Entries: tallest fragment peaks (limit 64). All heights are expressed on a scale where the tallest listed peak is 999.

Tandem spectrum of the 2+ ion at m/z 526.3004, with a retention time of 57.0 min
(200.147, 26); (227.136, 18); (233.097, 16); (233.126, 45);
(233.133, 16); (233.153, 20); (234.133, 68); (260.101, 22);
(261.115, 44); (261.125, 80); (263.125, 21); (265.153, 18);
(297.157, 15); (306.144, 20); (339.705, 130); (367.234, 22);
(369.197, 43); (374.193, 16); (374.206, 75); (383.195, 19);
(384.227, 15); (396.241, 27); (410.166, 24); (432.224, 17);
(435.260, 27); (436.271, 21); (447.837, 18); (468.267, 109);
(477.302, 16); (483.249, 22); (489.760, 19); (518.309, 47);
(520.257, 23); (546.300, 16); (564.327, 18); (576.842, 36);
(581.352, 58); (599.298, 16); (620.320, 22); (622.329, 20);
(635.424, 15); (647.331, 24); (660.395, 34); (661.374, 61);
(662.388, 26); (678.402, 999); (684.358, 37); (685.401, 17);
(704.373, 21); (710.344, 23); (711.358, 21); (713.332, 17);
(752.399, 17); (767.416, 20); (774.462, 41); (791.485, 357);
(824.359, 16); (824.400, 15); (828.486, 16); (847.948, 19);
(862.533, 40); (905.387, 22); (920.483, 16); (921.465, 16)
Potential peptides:
1. [Delta:H(2)C(2)]-YALPLVGHR: 0.85
Error: -10.6 ppm
Share of listed intensity explained: 66%
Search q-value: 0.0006
From protein: Protein disulfide-isomerase A4 (PDIA4, P13667)
Protein positions: 392-400
Taxon: Homo sapiens
Measured neutral mass: 1050.586 Da
Order taken from the database: G7-R9
Marked peaks:
(200.147, 26) = unassigned; (227.136, 18) = unassigned; (233.097, 16) = unassigned; (233.126, 45) = a(2);
(233.133, 16) = unassigned; (233.153, 20) = unassigned; (234.133, 68) = unassigned; (260.101, 22) = unassigned;
(261.115, 44) = unassigned; (261.125, 80) = b(2); (263.125, 21) = unassigned; (265.153, 18) = unassigned;
(297.157, 15) = unassigned; (306.144, 20) = unassigned; (339.705, 130) = y(6) 2+; (367.234, 22) = internal PLVG;
(369.197, 43) = y(3); (374.193, 16) = unassigned; (374.206, 75) = b(3); (383.195, 19) = unassigned;
(384.227, 15) = unassigned; (396.241, 27) = y(7) 2+; (410.166, 24) = unassigned; (432.224, 17) = unassigned;
(435.260, 27) = unassigned; (436.271, 21) = unassigned; (447.837, 18) = unassigned; (468.267, 109) = y(4);
(477.302, 16) = unassigned; (483.249, 22) = unassigned; (489.760, 19) = unassigned; (518.309, 47) = unassigned;
(520.257, 23) = unassigned; (546.300, 16) = unassigned; (564.327, 18) = y(5)-NH3; (576.842, 36) = unassigned;
(581.352, 58) = y(5); (599.298, 16) = unassigned; (620.320, 22) = unassigned; (622.329, 20) = unassigned;
(635.424, 15) = unassigned; (647.331, 24) = unassigned; (660.395, 34) = unassigned; (661.374, 61) = y(6)-NH3;
(662.388, 26) = unassigned; (678.402, 999) = y(6); (684.358, 37) = unassigned; (685.401, 17) = unassigned;
(704.373, 21) = unassigned; (710.344, 23) = unassigned; (711.358, 21) = unassigned; (713.332, 17) = unassigned;
(752.399, 17) = unassigned; (767.416, 20) = unassigned; (774.462, 41) = y(7)-NH3; (791.485, 357) = y(7);
(824.359, 16) = unassigned; (824.400, 15) = unassigned; (828.486, 16) = unassigned; (847.948, 19) = unassigned;
(862.533, 40) = y(8); (905.387, 22) = unassigned; (920.483, 16) = unassigned; (921.465, 16) = unassigned

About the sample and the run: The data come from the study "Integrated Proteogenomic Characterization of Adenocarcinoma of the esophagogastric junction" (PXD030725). Taxon: Homo sapiens. Recorded for this sample: material: esophagogastric junction tissue. The digesting enzyme was trypsin. Instrument of acquisition: autoflex.